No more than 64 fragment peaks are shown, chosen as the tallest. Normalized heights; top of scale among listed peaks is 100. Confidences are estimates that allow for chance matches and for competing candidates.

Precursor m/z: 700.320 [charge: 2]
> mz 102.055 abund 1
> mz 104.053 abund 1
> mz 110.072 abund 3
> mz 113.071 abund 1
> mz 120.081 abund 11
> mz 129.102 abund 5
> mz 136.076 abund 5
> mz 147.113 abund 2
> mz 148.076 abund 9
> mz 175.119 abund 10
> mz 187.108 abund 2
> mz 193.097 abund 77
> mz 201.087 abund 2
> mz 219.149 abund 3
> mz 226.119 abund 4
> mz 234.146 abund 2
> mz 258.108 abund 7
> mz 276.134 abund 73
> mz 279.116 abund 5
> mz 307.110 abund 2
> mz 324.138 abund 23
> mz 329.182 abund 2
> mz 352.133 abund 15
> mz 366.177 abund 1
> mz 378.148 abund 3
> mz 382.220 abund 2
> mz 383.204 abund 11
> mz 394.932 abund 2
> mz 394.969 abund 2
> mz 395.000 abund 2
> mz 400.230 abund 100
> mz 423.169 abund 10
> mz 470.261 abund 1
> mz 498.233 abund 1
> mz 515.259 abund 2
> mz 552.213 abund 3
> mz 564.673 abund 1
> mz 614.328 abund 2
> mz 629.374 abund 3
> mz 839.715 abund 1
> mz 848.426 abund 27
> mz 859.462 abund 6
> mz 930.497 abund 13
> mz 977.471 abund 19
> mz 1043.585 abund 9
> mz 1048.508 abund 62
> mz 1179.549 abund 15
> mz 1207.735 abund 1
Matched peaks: 175.12 y1 +R, 400.23 y3 +PQ, 515.26 y4 +D, 614.33 y5 +V, 848.43 y7 +FS, 977.47 y8 +E, 1048.51 y9 +A, 1179.55 y10 +M, 352.13 b2 +(+57.02)-YM, 423.17 b3 +A, 552.21 b4 +E, 382.22 y3-H2O, 383.20 y3-NH3, 498.23 y4-NH3, 193.10 a1, 324.14 a2, 187.11 int(SV), 201.09 int(AE), 226.12 int(PQ), 102.06 imm E, 104.05 imm M, 120.08 imm F, 136.08 imm Y
Potential peptides:
  (+57.02)-YMAEFSVDPQR (confidence 0.85)
Molecular formula: C61H90N16O20S
Intensity explained: 72%
Bonds covered: 8 of 10
From protein: 14-3-3 epsilon (Q9U491)
Residues: 131-141
Protein's organism: Schistosoma mansoni
Precursor neutral mass: 1398.625 Da

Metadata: The biological material was derived from Schistosoma mansoni. Conditions of this sample: material: esophageal fragment; time: adult, 45 days after mouse infection. The digesting enzyme was trypsin.